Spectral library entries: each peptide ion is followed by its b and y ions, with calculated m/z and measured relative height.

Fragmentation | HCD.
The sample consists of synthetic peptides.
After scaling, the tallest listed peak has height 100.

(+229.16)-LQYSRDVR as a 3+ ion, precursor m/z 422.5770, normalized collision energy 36
> mz:175.119 int:27 y1
> mz:274.187 int:100 y2
> mz:343.254 int:21 b1
> mz:389.214 int:7 y3
> mz:439.258 int:8 b5 2+
> mz:462.238 int:3 y7 2+
> mz:471.313 int:28 b2
> mz:496.772 int:40 b6 2+
> mz:546.306 int:2 b7 2+
> mz:634.376 int:7 b3
> mz:721.408 int:3 b4

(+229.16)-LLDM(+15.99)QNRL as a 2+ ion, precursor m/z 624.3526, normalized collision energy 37
> mz:132.102 int:3 y1
> mz:288.203 int:3 y2
> mz:339.174 int:1 y5 2+
> mz:343.254 int:37 b1
> mz:402.246 int:4 y3
> mz:456.338 int:20 b2
> mz:530.305 int:8 y4
> mz:558.805 int:8 b7 2+
> mz:571.365 int:100 b3
> mz:677.340 int:11 y5
> mz:718.401 int:4 b4
> mz:792.367 int:2 y6
> mz:846.459 int:1 b5
> mz:905.451 int:4 y7
> mz:960.502 int:1 b6

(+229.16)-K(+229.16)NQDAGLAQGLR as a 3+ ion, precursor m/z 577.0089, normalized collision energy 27
> mz:175.119 int:21 y1
> mz:288.203 int:2 y2
> mz:294.218 int:7 b1 2+
> mz:329.206 int:1 y6 2+
> mz:345.224 int:2 y3
> mz:351.239 int:6 b2 2+
> mz:415.268 int:7 b3 2+
> mz:472.782 int:100 b4 2+
> mz:473.283 int:43 y4
> mz:508.300 int:13 b5 2+
> mz:536.811 int:8 b6 2+
> mz:544.320 int:8 y5
> mz:593.353 int:13 b7 2+
> mz:628.872 int:9 b8 2+
> mz:692.901 int:8 b9 2+
> mz:714.426 int:4 y7
> mz:721.412 int:14 b10 2+
> mz:777.954 int:8 b11 2+
> mz:785.463 int:18 y8
> mz:900.490 int:3 y9
> mz:1028.548 int:1 y10
> mz:1142.591 int:2 y11

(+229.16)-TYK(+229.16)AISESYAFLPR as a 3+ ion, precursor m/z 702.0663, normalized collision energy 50
> mz:175.119 int:100 y1
> mz:272.172 int:79 y2
> mz:302.184 int:2 y5 2+
> mz:331.218 int:73 b1
> mz:385.256 int:15 y3
> mz:426.273 int:33 b3 2+
> mz:461.792 int:52 b4 2+
> mz:494.281 int:34 b2
> mz:518.334 int:34 b5 2+
> mz:532.324 int:15 y4
> mz:561.850 int:34 b6 2+
> mz:603.361 int:20 y5
> mz:626.371 int:69 b7 2+
> mz:669.887 int:34 b8 2+
> mz:751.419 int:3 b9 2+
> mz:851.539 int:15 b3
> mz:853.457 int:18 y7
> mz:922.576 int:11 b4
> mz:965.540 int:7 b13 2+
> mz:982.499 int:3 y8
> mz:1035.660 int:4 b5
> mz:1069.531 int:10 y9
> mz:1122.692 int:4 b6
> mz:1182.615 int:11 y10
> mz:1253.652 int:4 y11
> mz:1338.767 int:4 b8

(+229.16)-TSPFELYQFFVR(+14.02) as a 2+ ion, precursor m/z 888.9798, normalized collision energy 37
> mz:189.135 int:100 y1
> mz:288.203 int:8 y2
> mz:331.218 int:84 b1
> mz:418.250 int:82 b2
> mz:435.271 int:10 y3
> mz:582.340 int:11 y4
> mz:662.371 int:20 b4
> mz:680.358 int:3 y10 2+
> mz:710.398 int:15 y5
> mz:791.414 int:90 b5
> mz:873.462 int:23 y6
> mz:904.498 int:90 b6
> mz:986.546 int:31 y7
> mz:1067.561 int:40 b7
> mz:1115.588 int:17 y8
> mz:1195.620 int:34 b8
> mz:1262.657 int:14 y9
> mz:1342.688 int:22 b9
> mz:1359.710 int:83 y10
> mz:1446.742 int:42 y11
> mz:1489.756 int:9 b10
> mz:1588.825 int:6 b11

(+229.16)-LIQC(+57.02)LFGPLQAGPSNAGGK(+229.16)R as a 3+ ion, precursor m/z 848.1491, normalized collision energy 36
> mz:175.119 int:25 y1
> mz:343.254 int:88 b1
> mz:359.232 int:6 y5 2+
> mz:456.338 int:62 b2
> mz:508.296 int:38 y8 2+
> mz:536.807 int:44 y9 2+
> mz:572.325 int:31 y10 2+
> mz:584.397 int:50 b3
> mz:636.354 int:25 y11 2+
> mz:646.420 int:12 y4
> mz:717.457 int:19 y5
> mz:741.423 int:44 y13 2+
> mz:744.428 int:75 b4
> mz:769.934 int:62 y14 2+
> mz:831.500 int:12 y6
> mz:843.468 int:38 y15 2+
> mz:857.512 int:81 b5
> mz:900.010 int:19 y16 2+
> mz:918.532 int:6 y7
> mz:980.025 int:25 y17 2+
> mz:1004.580 int:75 b6
> mz:1015.585 int:44 y8
> mz:1044.055 int:19 y18 2+
> mz:1061.602 int:100 b7
> mz:1072.606 int:81 y9
> mz:1100.597 int:25 y19 2+
> mz:1143.643 int:62 y10
> mz:1184.664 int:12 b19 2+
> mz:1271.738 int:38 b9
> mz:1384.786 int:6 y12
> mz:1399.797 int:6 b10
> mz:1470.834 int:6 b11
> mz:1481.839 int:12 y13
> mz:1538.860 int:25 y14
> mz:1685.928 int:12 y15

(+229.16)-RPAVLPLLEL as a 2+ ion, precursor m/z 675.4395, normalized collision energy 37
> mz:132.102 int:5 y1
> mz:261.145 int:4 y2
> mz:374.229 int:3 y3
> mz:383.760 int:22 b5 2+
> mz:386.271 int:8 b1
> mz:432.287 int:82 b6 2+
> mz:488.829 int:100 b7 2+
> mz:545.371 int:49 b8 2+
> mz:554.361 int:2 b3
> mz:584.365 int:5 y5
> mz:609.892 int:37 b9 2+
> mz:653.430 int:8 b4
> mz:766.514 int:20 b5
> mz:976.651 int:21 b7
> mz:1089.735 int:6 b8
> mz:1218.777 int:2 b9